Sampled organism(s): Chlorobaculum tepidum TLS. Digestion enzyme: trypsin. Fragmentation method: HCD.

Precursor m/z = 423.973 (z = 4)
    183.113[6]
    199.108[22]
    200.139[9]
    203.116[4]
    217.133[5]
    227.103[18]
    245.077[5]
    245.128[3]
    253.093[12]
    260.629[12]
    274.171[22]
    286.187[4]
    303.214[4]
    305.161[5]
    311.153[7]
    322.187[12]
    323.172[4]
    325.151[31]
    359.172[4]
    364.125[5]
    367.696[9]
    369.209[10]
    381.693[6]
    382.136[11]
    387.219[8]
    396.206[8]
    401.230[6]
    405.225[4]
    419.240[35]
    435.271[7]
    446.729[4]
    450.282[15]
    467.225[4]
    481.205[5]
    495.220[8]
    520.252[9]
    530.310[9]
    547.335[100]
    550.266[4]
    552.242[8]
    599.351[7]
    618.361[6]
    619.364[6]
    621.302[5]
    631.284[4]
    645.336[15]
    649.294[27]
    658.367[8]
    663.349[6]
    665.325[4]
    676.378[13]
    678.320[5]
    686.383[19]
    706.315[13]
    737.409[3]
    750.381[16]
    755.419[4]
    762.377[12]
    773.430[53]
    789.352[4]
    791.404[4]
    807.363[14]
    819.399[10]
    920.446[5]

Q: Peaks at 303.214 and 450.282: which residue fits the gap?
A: The residue matching the gap of 147.068 is phenylalanine (F), residue mass 147.068.

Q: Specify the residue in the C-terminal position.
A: Lysine, i.e. K.

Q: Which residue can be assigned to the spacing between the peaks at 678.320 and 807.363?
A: Gap 129.043: glutamate (E), residue mass 129.043.

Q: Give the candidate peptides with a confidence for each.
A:
* TGPAVHDEIPEPFRK (confident, 99%)

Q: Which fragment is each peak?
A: y4 547.335, y6 773.430, internal-PAVHDE 649.294, y4++ 274.171, y3 450.282, b8 807.363, y5 676.378, internal-HDE 382.136, y4-NH3 530.310, internal-PAVHD 520.252, internal-HDEI 495.220, y6++ 387.219, y5-H2O 658.367, internal-PFR 401.230, b7 678.320, internal-VHDE 481.205, y3-NH3++ 217.133, internal-HDE-H2O 364.125, b9 920.446, y2-NH3 286.187, internal-PAVH 405.225, b8-H2O 789.352, y2 303.214, y6-H2O 755.419

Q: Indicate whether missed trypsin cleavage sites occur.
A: 1 (after R14).

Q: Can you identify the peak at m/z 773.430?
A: The ion y6 gives the peak at m/z 773.430; it corresponds to the last 6 residues (PEPFRK), charge 1+.

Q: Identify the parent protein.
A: DUF883 domain-containing protein (CT1767, Q8KBL9), residues 17 to 31.

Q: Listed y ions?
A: y2, y3, y4, y5 and y6.